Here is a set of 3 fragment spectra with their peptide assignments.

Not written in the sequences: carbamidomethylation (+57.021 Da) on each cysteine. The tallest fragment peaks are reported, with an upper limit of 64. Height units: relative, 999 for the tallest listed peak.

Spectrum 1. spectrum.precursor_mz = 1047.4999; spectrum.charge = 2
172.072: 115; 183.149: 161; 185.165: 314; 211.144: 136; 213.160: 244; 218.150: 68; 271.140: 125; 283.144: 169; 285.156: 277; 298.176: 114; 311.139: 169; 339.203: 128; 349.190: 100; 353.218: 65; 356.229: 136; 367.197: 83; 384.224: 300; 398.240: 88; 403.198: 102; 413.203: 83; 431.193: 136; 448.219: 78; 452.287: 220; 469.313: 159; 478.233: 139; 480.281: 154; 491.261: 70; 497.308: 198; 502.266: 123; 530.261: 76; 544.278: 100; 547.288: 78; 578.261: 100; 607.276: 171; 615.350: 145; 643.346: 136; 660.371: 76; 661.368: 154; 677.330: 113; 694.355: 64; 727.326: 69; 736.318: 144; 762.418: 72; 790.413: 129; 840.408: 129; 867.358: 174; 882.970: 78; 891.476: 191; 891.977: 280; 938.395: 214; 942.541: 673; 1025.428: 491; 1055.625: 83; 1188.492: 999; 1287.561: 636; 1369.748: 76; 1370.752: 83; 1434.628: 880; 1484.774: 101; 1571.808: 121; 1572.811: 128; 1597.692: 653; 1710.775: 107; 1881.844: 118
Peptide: LVGNLYFVYSAMEEEMAK (confidence 99%)
Annotated peaks:
172.072: 115 = int GN; 183.149: 161 = ?; 185.165: 314 = a2; 211.144: 136 = ?; 213.160: 244 = b2; 218.150: 68 = y2; 271.140: 125 = int VGN; 283.144: 169 = int YF-CO; 285.156: 277 = int GNL; 298.176: 114 = ?; 311.139: 169 = int YF; 339.203: 128 = ?; 349.190: 100 = y3; 353.218: 65 = ?; 356.229: 136 = a4; 367.197: 83 = b4-NH3; 384.224: 300 = b4; 398.240: 88 = ?; 403.198: 102 = ?; 413.203: 83 = ?; 431.193: 136 = ?; 448.219: 78 = int GNLY; 452.287: 220 = ?; 469.313: 159 = a5; 478.233: 139 = y4; 480.281: 154 = b5-NH3; 491.261: 70 = ?; 497.308: 198 = b5; 502.266: 123 = ?; 530.261: 76 = ?; 544.278: 100 = ?; 547.288: 78 = ?; 578.261: 100 = ?; 607.276: 171 = y5; 615.350: 145 = ?; 643.346: 136 = b6-NH3; 660.371: 76 = b6; 661.368: 154 = ?; 677.330: 113 = ?; 694.355: 64 = ?; 727.326: 69 = ?; 736.318: 144 = y6; 762.418: 72 = ?; 790.413: 129 = b7-NH3; 840.408: 129 = ?; 867.358: 174 = y7; 882.970: 78 = ?; 891.476: 191 = ?; 891.977: 280 = ?; 938.395: 214 = y8; 942.541: 673 = ?; 1025.428: 491 = y9; 1055.625: 83 = ?; 1188.492: 999 = y10; 1287.561: 636 = y11; 1369.748: 76 = ?; 1370.752: 83 = ?; 1434.628: 880 = y12; 1484.774: 101 = ?; 1571.808: 121 = ?; 1572.811: 128 = ?; 1597.692: 653 = y13; 1710.775: 107 = y14; 1881.844: 118 = y16

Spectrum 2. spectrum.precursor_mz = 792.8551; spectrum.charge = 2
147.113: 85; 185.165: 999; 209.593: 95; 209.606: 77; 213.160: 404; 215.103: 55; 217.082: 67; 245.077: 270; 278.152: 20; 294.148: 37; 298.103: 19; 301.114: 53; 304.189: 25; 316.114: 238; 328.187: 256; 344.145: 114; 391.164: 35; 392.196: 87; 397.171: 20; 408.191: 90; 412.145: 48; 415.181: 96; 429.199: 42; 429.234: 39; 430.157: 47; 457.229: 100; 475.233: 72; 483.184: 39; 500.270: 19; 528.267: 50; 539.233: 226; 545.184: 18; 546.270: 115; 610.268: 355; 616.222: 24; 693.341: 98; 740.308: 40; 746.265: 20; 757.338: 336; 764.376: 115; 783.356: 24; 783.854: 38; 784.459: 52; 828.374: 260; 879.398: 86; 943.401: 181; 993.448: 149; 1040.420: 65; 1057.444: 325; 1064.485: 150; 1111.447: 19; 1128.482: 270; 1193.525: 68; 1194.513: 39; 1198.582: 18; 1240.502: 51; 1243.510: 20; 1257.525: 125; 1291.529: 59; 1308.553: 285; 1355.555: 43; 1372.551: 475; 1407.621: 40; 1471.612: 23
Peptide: IVDEANDAFAMNM[Oxidation]K (confidence 95%)
Annotated peaks:
147.113: 85 = y1; 185.165: 999 = a2; 209.593: 95 = ?; 209.606: 77 = ?; 213.160: 404 = b2; 215.103: 55 = int VD; 217.082: 67 = int DE-CO; 245.077: 270 = int DE; 278.152: 20 = ?; 294.148: 37 = y2; 298.103: 19 = int DEA-H2O; 301.114: 53 = int AND; 304.189: 25 = ?; 316.114: 238 = int DEA; 328.187: 256 = b3; 344.145: 114 = int VDE; 391.164: 35 = y3-NH3; 392.196: 87 = ?; 397.171: 20 = ?; 408.191: 90 = y3; 412.145: 48 = ?; 415.181: 96 = int VDEA; 429.199: 42 = ?; 429.234: 39 = a4; 430.157: 47 = int DEAN; 457.229: 100 = b4; 475.233: 72 = y4-CH4SO; 483.184: 39 = ?; 500.270: 19 = a5; 528.267: 50 = b5; 539.233: 226 = y4; 545.184: 18 = ?; 546.270: 115 = y5-CH4SO; 610.268: 355 = y5; 616.222: 24 = ?; 693.341: 98 = y6-CH4SO; 740.308: 40 = b7-NH3; 746.265: 20 = ?; 757.338: 336 = b7; 764.376: 115 = y7-CH4SO; 783.356: 24 = ?; 783.854: 38 = parent-H2O^2; 784.459: 52 = ?; 828.374: 260 = b8; 879.398: 86 = y8-CH4SO; 943.401: 181 = y8; 993.448: 149 = y9-CH4SO; 1040.420: 65 = y9-NH3; 1057.444: 325 = y9; 1064.485: 150 = y10-CH4SO; 1111.447: 19 = y10-NH3; 1128.482: 270 = y10; 1193.525: 68 = y11-CH4SO; 1194.513: 39 = ?; 1198.582: 18 = ?; 1240.502: 51 = y11-NH3; 1243.510: 20 = ?; 1257.525: 125 = y11; 1291.529: 59 = ?; 1308.553: 285 = y12-CH4SO; 1355.555: 43 = ?; 1372.551: 475 = y12; 1407.621: 40 = y13-CH4SO; 1471.612: 23 = y13

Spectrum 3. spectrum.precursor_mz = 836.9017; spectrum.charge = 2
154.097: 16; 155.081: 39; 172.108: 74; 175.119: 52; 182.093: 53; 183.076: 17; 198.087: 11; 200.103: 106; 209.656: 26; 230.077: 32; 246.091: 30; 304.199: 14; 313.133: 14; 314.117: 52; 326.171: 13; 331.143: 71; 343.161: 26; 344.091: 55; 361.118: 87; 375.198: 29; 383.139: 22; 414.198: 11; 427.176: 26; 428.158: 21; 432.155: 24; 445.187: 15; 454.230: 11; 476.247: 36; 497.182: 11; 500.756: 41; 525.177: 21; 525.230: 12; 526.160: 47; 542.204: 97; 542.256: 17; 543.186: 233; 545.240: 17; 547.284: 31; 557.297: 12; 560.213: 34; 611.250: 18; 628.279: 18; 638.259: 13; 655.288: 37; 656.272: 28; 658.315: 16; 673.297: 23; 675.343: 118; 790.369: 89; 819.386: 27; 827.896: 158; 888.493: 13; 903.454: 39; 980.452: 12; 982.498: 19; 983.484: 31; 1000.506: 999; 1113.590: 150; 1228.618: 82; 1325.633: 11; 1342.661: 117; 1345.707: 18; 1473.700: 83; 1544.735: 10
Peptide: QAMNDLPIDQATAER (confidence 99%)
Annotated peaks:
154.097: 16 = ?; 155.081: 39 = ?; 172.108: 74 = a2; 175.119: 52 = y1; 182.093: 53 = b2-H2O; 183.076: 17 = b2-NH3; 198.087: 11 = ?; 200.103: 106 = b2; 209.656: 26 = ?; 230.077: 32 = int ND; 246.091: 30 = int MN; 304.199: 14 = ?; 313.133: 14 = b3-H2O; 314.117: 52 = b3-NH3; 326.171: 13 = int DLP; 331.143: 71 = b3; 343.161: 26 = int NDL; 344.091: 55 = ?; 361.118: 87 = int MND; 375.198: 29 = y3; 383.139: 22 = ?; 414.198: 11 = ?; 427.176: 26 = b4-H2O; 428.158: 21 = b4-NH3; 432.155: 24 = int AMND; 445.187: 15 = b4; 454.230: 11 = int PIDQ; 476.247: 36 = y4; 497.182: 11 = ?; 500.756: 41 = y9^2; 525.177: 21 = ?; 525.230: 12 = ?; 526.160: 47 = ?; 542.204: 97 = b5-H2O; 542.256: 17 = ?; 543.186: 233 = b5-NH3; 545.240: 17 = ?; 547.284: 31 = y5; 557.297: 12 = y10^2; 560.213: 34 = b5; 611.250: 18 = ?; 628.279: 18 = ?; 638.259: 13 = ?; 655.288: 37 = b6-H2O; 656.272: 28 = b6-NH3; 658.315: 16 = y6-NH3; 673.297: 23 = b6; 675.343: 118 = y6; 790.369: 89 = y7; 819.386: 27 = ?; 827.896: 158 = parent-H2O^2; 888.493: 13 = ?; 903.454: 39 = y8; 980.452: 12 = b9-H2O; 982.498: 19 = y9-H2O; 983.484: 31 = y9-NH3; 1000.506: 999 = y9; 1113.590: 150 = y10; 1228.618: 82 = y11; 1325.633: 11 = y12-NH3; 1342.661: 117 = y12; 1345.707: 18 = ?; 1473.700: 83 = y13; 1544.735: 10 = y14

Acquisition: Organism(s): Synechocystis sp. PCC 6803 substr. GT-I. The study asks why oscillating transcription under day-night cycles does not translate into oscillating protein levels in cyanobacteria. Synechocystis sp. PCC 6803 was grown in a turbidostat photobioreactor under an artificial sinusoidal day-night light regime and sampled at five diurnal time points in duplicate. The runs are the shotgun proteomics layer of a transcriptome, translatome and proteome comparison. Bead-beating lysis in 8 M urea/TEAB, DTT/CAA reduction-alkylation, Lys-C then trypsin digestion, C18 Sep-Pak cleanup; nanoLC on 50 cm C18 column, 90 min gradient, Q Exactive HF data-dependent Top 8 acquisition. Proteins were proteolysed with trypsin. Acquisition: HCD on Q Exactive HF.